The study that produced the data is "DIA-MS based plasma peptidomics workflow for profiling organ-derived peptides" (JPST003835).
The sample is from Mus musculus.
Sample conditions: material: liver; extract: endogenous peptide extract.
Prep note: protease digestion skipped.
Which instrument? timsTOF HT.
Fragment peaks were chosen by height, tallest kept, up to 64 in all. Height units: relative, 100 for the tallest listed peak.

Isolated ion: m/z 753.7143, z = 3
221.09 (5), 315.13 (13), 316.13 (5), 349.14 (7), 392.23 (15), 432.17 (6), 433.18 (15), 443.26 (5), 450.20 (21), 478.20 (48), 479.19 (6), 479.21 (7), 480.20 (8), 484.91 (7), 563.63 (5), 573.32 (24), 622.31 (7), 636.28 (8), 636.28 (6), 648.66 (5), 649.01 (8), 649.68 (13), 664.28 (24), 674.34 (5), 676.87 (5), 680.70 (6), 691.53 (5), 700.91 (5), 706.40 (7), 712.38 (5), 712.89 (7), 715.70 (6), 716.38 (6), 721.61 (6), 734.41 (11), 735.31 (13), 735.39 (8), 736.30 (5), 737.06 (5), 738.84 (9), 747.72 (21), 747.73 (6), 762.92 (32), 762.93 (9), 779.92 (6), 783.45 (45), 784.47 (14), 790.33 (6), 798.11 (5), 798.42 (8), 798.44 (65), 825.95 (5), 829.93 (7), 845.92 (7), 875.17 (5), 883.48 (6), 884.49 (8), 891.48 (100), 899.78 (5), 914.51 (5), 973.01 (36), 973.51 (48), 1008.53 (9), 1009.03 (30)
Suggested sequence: GGEAYWAGGLHLYTPLPFRPG - 0.90
Molecular formula: C108H151N27O27
Monoisotopic mass: 2258.1273 Da
Cleavages seen: 10 of 20
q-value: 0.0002
From protein: Sorting and assembly machinery component 50 homolog (Samm50, Q8BGH2)
Position in protein: 363-383
Precursor neutral mass: 2258.121 Da
Labelled peaks:
mz,ion
315.13,b4
392.23,y7^2
450.20,a5
478.20,b5
573.32,y5
636.28,a6
664.28,b6
715.70,y19^3
734.41,y13^2
735.31,b7
738.84,b14^2
747.72,parent-18^3
762.92,y14^2
783.45,y7
798.44,y15^2
884.49,y8
891.48,y16^2
973.01,y17^2
973.51,y17^2 13C
1008.53,y18^2